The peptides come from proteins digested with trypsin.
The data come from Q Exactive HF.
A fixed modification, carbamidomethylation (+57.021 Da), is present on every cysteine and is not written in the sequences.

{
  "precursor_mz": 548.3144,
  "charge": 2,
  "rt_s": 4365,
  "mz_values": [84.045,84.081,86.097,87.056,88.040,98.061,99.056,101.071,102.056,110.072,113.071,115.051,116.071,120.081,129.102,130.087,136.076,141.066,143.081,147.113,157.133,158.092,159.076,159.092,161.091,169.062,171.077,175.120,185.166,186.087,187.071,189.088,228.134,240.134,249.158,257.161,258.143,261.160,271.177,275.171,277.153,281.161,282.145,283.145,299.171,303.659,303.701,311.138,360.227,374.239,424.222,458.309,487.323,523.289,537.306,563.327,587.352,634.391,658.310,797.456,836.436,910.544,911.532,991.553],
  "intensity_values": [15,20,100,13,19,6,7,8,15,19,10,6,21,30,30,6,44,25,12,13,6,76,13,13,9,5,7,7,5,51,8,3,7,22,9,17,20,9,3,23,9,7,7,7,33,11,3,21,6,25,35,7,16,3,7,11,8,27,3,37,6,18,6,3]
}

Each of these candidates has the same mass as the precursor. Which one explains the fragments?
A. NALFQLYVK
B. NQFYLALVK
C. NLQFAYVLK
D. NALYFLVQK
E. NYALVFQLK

D, sequence NALYFLVQK. The matched b and y ions number 5 for A, 1 for B, 3 for C, 9 for D and 4 for E.

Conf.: near certain, 99%
Matched peaks: 147.113 = y1; 275.171 = y2; 374.239 = y3; 487.323 = y4; 634.391 = y5; 797.456 = y6; 910.544 = y7; 186.087 = b2; 299.171 = b3; 129.102 = y1-H2O; 130.087 = y1-NH3; 257.161 = y2-H2O; 258.143 = y2-NH3; 169.062 = b2-NH3; 281.161 = b3-H2O; 282.145 = b3-NH3; 87.056 = a1; 158.092 = a2; 271.177 = a3; 228.134 = int(VQ); 249.158 = int(LY-CO); 261.160 = int(FL); 277.153 = int(LY); 283.145 = int(YF-CO); 311.138 = int(YF); 360.227 = int(FLV); 424.222 = int(LYF); 523.289 = int(YFLV); 537.306 = int(LYFL); 84.045 = imm. Q-NH3; 84.081 = imm. K-NH3; 86.097 = imm. L/I; 101.071 = imm. Q; 120.081 = imm. F; 136.076 = imm. Y